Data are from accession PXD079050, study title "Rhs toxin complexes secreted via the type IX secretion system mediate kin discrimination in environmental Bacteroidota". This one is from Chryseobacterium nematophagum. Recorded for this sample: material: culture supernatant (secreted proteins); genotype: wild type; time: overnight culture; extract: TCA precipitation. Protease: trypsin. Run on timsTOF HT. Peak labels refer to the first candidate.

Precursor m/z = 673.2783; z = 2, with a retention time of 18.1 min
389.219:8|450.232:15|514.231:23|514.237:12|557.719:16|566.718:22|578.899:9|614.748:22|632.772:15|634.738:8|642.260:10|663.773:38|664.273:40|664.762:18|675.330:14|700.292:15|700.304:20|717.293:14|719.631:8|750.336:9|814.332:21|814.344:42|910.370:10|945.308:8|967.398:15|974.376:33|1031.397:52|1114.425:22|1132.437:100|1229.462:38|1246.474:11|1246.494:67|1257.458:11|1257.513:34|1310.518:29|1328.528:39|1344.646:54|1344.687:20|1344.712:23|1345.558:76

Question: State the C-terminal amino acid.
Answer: Lysine [K].

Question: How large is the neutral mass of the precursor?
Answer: 1344.542 Da, which is the difference m/z − 1.00728 multiplied by 2.

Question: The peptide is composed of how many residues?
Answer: A total of 12 residues.

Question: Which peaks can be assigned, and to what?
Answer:
ion	m/z
y4	514.231
y6	700.292
y7	814.344
y8	974.376
y9	1031.397
y10	1132.437
y10^2	566.718
y11	1246.474
b7	717.293
y4-CH4SO	450.232
y7-CH4SO	750.336
y8-CH4SO	910.370
y10-H2O	1114.425
y10-H2O^2	557.719
y11-NH3	1229.462
y11-H2O^2	614.748
precursor-H2O^2	664.273
precursor-NH3^2	664.762

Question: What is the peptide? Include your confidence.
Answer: VNTGC(cam)NADM(ox)GYK
Confidence: confident, 99%

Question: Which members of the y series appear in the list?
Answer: y4, y6, y7, y8, y9, y10 and y11.

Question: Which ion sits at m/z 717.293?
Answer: At m/z 717.293: b7, corresponding to the first 7 residues (VNTGCNA), charge 1+.